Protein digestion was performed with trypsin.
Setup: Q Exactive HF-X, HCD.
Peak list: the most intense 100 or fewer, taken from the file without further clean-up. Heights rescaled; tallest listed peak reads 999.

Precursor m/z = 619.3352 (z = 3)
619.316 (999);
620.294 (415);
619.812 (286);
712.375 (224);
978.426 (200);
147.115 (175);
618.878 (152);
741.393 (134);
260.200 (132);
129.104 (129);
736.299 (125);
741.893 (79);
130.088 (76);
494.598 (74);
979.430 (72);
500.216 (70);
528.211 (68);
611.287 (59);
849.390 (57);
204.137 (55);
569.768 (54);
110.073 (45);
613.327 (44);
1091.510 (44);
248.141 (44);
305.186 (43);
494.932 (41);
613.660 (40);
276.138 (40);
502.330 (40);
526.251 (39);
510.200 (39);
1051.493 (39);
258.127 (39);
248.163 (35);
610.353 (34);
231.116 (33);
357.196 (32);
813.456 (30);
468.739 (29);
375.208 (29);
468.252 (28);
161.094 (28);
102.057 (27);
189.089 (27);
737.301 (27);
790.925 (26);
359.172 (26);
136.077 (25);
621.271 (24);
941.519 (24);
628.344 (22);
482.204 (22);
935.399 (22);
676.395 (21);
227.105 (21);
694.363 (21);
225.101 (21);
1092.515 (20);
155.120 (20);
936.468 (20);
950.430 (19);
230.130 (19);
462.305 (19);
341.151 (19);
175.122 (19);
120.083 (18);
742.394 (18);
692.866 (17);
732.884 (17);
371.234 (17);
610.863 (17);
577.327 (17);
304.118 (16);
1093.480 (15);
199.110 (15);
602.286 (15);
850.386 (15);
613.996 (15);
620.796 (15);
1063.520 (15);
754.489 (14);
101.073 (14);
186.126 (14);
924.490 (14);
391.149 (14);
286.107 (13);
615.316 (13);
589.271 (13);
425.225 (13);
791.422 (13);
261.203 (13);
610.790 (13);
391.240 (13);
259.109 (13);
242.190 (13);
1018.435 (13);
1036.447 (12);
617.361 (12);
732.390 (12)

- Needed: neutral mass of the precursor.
  The value is 1854.984 Da, the product of (m/z − 1.00728) and 3.

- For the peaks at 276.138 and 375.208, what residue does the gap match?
  The separation is 99.070, consistent with valine (V) at residue mass 99.068.

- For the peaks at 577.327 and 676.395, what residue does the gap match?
  Gap: 99.068 | Match: valine (V) | Residue mass: 99.068

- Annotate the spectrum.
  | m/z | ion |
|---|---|
| 147.115 | y1 |
| 248.163 | y2 |
| 577.327 | y5 |
| 676.395 | y6 |
| 813.456 | y7 |
| 941.519 | y8 |
| 628.344 | y11^2 |
| 692.866 | y12^2 |
| 741.393 | y13^2 |
| 494.598 | y13^3 |
| 790.925 | y14^2 |
| 276.138 | b2 |
| 375.208 | b3 |
| 129.104 | y1-H2O |
| 130.088 | y1-NH3 |
| 924.490 | y8-NH3 |
| 732.390 | y13-H2O^2 |
| 732.884 | y13-NH3^2 |
| 258.127 | b2-H2O |
| 259.109 | b2-NH3 |
| 357.196 | b3-H2O |
| 101.073 | a1 |
| 248.141 | a2 |
| 613.327 | prec-H2O^3 |
| 341.151 | internal PEN |
| 102.057 | imm E |
| 110.073 | imm H |
| 120.083 | imm F |
| 494.932 | y13^3 13C |
| 613.660 | prec-H2O^3 13C |
| 613.996 | prec-H2O^3 13C2 |
| 741.893 | y13^2 13C |
| 742.394 | y13^2 13C2 |
| 791.422 | y14^2 13C |

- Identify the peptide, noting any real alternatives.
  QFVPENTVQHVDTITK
Chance of being right: 0.90
Competing matches: -
Looks chimeric with: RSDFDDIEIK, charge 2, m/z 619.31; its peaks: y2 260.200, b3 359.172, y4 502.330, y5 617.361, b5 621.271, b6 736.299, b7 849.390, b8 978.426, b9 1091.510